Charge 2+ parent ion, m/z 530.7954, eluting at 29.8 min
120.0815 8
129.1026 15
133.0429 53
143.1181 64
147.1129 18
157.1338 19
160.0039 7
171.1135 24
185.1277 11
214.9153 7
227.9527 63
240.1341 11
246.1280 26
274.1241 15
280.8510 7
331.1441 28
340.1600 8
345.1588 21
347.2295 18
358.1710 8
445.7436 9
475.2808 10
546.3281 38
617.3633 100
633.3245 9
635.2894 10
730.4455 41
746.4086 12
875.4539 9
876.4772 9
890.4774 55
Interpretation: AVC[+57.0215]LAAQSIK
Estimated probability: 99%
Elemental formula: C45H81N13O14S
Monoisotopic mass: 1059.5747 Da
Precursor error: +1.5 ppm
Share of listed intensity explained: 77%
Bond coverage: 6 of 9
Stretches of unproven order: A1-V2, A6-Q7, S8-I9
What each peak is: 617.3633 -> y(6), 143.1181 -> a(2), 890.4774 -> y(8), 133.0429 -> imm C(cam), 730.4455 -> y(7), 546.3281 -> y(5), 331.1441 -> b(3), 246.1280 -> internal C[+57.0215]L-CO, 171.1135 -> b(2), 345.1588 -> internal C[+57.0215]LA, 157.1338 -> internal LA-CO, 347.2295 -> y(3), 147.1129 -> y(1), 274.1241 -> internal C[+57.0215]L, 129.1026 -> y(1)-H2O, 185.1277 -> internal LA, 445.7436 -> y(8)++, 358.1710 -> internal AAQS

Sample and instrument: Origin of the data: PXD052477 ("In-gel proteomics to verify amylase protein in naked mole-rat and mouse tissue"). Species listed for the study: Mus musculus and Heterocephalus glaber. Sample details: extract: in-gel tryptic digest. Protein cleavage by trypsin. The instrument was Orbitrap Exploris 480, and the fragmentation method was HCD.